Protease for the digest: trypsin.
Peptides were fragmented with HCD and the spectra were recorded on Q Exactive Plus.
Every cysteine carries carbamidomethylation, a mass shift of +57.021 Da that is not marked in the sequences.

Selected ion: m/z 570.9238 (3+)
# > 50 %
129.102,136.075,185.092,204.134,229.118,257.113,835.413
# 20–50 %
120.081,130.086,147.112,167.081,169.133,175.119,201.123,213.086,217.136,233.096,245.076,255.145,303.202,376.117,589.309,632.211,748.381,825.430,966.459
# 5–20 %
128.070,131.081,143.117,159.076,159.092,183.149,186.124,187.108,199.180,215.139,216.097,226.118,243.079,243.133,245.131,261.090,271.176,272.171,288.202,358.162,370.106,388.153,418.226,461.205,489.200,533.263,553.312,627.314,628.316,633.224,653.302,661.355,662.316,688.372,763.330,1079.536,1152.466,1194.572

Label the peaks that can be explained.
y1 +K 147.112, y2 +G 204.134, y3 +V 303.202, y4 +D 418.226, y6 +KD 661.355, y7 +S 748.381, y8 +S 835.413, y9 +M 966.459, y10 +L 1079.536, y11 +D 1194.572, b1 +[Delta:H(2)C(2)]-T 128.070, b2 +E 257.113, b3 +M 388.153, y1-H2O 129.102, y1-NH3 130.086, y2-H2O 186.124, y2-NH3 187.108, y12-H2O(2+) 653.302, a2 229.118, internal EDL 358.162, internal MED 376.117, internal MEDL 489.200

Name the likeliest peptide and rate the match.
[Delta:H(2)C(2)]-TEMEDLMSSKDDVGK (confidence 90%)

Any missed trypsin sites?
Yes: after K10 (1 in all).

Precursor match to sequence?
The calculated m/z comes out at 570.9235, for an error of +0.4 ppm.

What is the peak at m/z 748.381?
m/z 748.381 = y7; the last 7 residues (SKDDVGK), charge 1+.